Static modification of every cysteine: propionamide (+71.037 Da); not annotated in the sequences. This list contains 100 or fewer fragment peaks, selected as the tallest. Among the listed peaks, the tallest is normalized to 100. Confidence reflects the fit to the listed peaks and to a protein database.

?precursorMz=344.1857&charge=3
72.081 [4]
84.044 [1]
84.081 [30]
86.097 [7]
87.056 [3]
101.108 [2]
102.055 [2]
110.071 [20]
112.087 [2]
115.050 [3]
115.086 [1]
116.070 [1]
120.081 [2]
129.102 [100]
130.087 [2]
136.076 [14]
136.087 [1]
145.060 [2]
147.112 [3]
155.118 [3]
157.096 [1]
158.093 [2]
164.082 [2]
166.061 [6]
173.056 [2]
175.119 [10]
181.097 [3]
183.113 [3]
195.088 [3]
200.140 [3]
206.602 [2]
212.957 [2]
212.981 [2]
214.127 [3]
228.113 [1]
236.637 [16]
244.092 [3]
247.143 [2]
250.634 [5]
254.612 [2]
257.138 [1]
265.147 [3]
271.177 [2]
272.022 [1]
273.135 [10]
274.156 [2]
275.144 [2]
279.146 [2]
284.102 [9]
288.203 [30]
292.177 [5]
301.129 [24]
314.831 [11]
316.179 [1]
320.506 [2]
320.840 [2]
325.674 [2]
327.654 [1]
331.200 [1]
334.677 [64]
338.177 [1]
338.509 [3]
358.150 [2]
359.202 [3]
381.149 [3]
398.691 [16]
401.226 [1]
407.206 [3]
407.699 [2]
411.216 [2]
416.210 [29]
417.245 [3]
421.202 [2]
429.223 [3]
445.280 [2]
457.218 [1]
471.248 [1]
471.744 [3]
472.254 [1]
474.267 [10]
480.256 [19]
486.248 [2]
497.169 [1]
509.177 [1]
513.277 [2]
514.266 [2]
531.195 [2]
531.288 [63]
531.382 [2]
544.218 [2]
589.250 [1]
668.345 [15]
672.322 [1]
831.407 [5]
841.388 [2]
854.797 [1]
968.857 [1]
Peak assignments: y6(2+) (334.677); y5 (531.288); y2 (288.203); immonium K-NH3 (84.081); y7(2+) (416.210); internal YH (301.129); immonium H (110.071); y8(2+) (480.256); y6 (668.345); immonium Y (136.076); y1 (175.119); y4 (474.267); internal YH-CO (273.135); immonium L/I (86.097); y7 (831.407); b4(2+) (250.634); y3 (417.245); y8-NH3(2+) (471.744); internal GG (115.050); internal HGGE (381.149); precursor-NH3(3+) (338.509); y7-H2O(2+) (407.206); b2 (200.140); internal HG (195.088); internal GGE (244.092); internal KYH (429.223); internal GG-CO (87.056); b2-NH3 (183.113); y7-NH3(2+) (407.699); y5-H2O (513.277); y2-NH3 (271.177); y5-NH3 (514.266); internal YHG (358.150); y6-H2O(2+) (325.674); b5(2+) (279.146); immonium K (101.108); y8(3+) isotope (320.840); internal KYHG (486.248); y8(3+) (320.506); immonium R-NH3 (112.087); y1-NH3 (158.093); immonium E (102.055); y8-H2O(2+) (471.248); immonium E-H2O (84.044)
ID: AKYHGGEIR
Probability correct: 99%
Cleavages seen: 8 of 8
Observed mass: 1029.535 Da

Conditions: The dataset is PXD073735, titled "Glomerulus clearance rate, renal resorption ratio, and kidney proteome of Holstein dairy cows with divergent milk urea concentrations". The sample originates from Bos taurus. Experimental condition: strain: German Holstein; material: kidney cortex and medulla; medium: total mixed ration, 15% crude protein. Enzyme: trypsin. Acquired on Q Exactive HF.